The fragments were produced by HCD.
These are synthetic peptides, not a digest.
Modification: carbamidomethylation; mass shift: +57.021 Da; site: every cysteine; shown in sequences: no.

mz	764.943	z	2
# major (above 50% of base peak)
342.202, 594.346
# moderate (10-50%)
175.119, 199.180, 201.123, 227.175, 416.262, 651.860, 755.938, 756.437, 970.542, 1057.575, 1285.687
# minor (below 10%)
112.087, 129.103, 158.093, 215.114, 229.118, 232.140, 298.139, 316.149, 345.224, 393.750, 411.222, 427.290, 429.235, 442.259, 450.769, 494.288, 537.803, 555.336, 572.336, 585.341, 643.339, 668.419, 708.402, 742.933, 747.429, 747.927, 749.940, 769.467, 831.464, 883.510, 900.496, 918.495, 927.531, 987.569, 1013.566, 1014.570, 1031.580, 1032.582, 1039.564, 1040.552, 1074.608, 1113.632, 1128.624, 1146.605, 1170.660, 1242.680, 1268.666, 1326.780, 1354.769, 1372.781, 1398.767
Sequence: LLDLSSNTLRALGR
P(correct): 0.99
Molecular formula: C65H117N21O21 | Calculated monoisotopic mass: 1527.8733 Da | Share of listed intensity explained: 85%
Peak assignments:
y1: 175.119
y2: 232.140
y3: 345.224
y4: 416.262
y7(2+): 393.750
y8(2+): 450.769
y9: 987.569
y9(2+): 494.288
y10: 1074.608
y10(2+): 537.803
y11(2+): 594.346
y12(2+): 651.860
y13(2+): 708.402
b2: 227.175
b3: 342.202
b10: 1113.632
b13: 1354.769
y1-NH3: 158.093
y2-NH3: 215.114
y5-NH3: 555.336
y6-NH3: 668.419
y7-NH3: 769.467
y8-NH3: 883.510
y8-NH3(2+): 442.259
y9-NH3: 970.542
y10-NH3: 1057.575
y11-NH3: 1170.660
y11-H2O(2+): 585.341
y12-NH3: 1285.687
y13-NH3: 1398.767
a2: 199.180
a13: 1326.780
precursor-H2O(2+): 755.938
precursor-NH3(2+): 756.437
internal-LS: 201.123
internal-LD: 229.118
internal-DLS-H2O: 298.139
internal-DLS: 316.149
internal-LDLS: 429.235
Imm-R-NH3: 112.087